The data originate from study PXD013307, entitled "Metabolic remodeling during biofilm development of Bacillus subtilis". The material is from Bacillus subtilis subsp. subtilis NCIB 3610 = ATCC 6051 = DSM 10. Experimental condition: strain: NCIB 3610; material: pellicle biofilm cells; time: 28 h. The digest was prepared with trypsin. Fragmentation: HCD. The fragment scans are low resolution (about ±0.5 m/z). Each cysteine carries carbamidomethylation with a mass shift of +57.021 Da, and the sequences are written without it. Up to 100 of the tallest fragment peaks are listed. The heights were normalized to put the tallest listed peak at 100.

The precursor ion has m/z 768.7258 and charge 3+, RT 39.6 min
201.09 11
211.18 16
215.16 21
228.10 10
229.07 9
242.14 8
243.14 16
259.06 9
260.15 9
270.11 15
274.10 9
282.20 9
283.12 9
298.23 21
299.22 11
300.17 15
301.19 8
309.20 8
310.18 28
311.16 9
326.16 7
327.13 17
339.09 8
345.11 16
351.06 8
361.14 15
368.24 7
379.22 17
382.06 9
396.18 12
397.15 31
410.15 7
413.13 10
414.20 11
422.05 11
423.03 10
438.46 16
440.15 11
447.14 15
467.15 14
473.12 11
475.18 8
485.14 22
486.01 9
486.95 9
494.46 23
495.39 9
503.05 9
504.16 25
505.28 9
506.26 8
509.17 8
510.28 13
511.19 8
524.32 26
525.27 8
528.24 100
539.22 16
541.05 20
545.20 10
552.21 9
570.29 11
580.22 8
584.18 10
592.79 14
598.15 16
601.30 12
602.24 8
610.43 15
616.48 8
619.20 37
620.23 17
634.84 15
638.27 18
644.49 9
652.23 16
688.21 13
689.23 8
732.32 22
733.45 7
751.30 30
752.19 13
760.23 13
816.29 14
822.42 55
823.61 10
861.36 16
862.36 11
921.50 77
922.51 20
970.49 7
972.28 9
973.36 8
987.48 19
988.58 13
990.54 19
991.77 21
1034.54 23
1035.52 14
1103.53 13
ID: KLNNAFQNGITLEEIN[+0.9840]GHYK (probable)
Mods: deamidation on N16
Formula: C102H158N28O33
Theoretical neutral mass: 2303.1546 Da
Mass error: +0.4 ppm
Backbone bonds with an ion: 11 of 19
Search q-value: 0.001
Protein match: Uncharacterized protein YqaP (yqaP, P45913)
Residues: 133-152
Protein's organism: Bacillus subtilis
Order taken from the database: K1-L2, N3-Q7, N8-G9, I10-T11, Y19-K20
Assignments: y(5) 619.20 | y(2) 310.18 | y(4) 504.16 | y(6) 732.32 | b(9) 987.48 | y(8) 990.54 | y(5) isotope 620.23 | y(7) 861.36 | y(3) 447.14 | b(7) 816.29 | y(9) 1103.53 | b(6) or y(12)^2+ 688.21 | b(9) isotope 988.58 | b(11)^2+ or y(5)-H2O 601.30 | y(7) isotope 862.36 | y(4) isotope 505.28 | b(2) 242.14 | b(3)-NH3 339.09 | y(6) isotope 733.45 | b(9)-NH3 970.49